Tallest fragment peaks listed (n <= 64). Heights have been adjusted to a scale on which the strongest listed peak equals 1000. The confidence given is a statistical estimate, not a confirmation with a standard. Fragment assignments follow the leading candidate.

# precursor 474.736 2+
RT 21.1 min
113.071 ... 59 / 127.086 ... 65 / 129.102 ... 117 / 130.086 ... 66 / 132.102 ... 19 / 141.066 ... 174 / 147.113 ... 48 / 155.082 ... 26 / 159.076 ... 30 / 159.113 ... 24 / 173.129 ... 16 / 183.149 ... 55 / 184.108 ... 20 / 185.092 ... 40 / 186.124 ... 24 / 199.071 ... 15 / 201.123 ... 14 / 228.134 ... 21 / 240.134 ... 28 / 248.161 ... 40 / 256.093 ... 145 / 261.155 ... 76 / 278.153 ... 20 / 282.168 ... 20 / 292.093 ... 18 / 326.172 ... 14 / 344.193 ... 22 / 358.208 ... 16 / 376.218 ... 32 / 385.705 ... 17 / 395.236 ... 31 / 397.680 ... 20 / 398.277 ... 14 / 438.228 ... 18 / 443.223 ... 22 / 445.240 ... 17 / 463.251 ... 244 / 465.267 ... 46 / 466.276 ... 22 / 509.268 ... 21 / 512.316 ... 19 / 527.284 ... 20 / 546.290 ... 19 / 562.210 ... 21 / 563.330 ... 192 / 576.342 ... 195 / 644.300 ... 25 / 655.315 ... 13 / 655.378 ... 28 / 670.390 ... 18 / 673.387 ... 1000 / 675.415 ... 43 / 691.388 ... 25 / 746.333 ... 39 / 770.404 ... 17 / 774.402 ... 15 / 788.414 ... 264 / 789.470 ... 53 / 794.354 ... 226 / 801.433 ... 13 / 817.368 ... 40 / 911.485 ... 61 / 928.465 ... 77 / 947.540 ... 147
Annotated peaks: y1 +L at 132.10, b3 +KQS at 344.19, b4 +T at 445.24, b7 +EGD at 746.33, b8 +A at 817.37, b2-NH3 at 240.13
Sequence: KQSTEGDAL
Posterior probability: 90%
PTMs: none | Elemental formula: C38H65N11O17 | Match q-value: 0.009 | Precursor neutral mass: 947.457 Da | Order taken from the database: K1-S3, E5-D7
Looks chimeric with: GTDPISQTK [z=2] - y1 at 147.11, b2 at 159.08, y2 at 248.16, y3 at 376.22, y4 at 463.25, y6 at 673.39, y7 at 788.41

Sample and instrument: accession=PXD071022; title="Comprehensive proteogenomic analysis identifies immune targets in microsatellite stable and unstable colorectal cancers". Taxon: Homo sapiens. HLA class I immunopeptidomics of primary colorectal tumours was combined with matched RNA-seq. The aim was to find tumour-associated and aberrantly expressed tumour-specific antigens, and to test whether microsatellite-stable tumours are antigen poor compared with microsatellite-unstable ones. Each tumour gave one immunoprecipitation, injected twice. Sample conditions: material: primary tumor tissue (colon); clinical group: gastrointestinal stromal tumor; extract: HLA class I peptides (W6/32 immunoprecipitation). Protease digestion: not performed. Measurements were performed with Orbitrap Ascend as the instrument.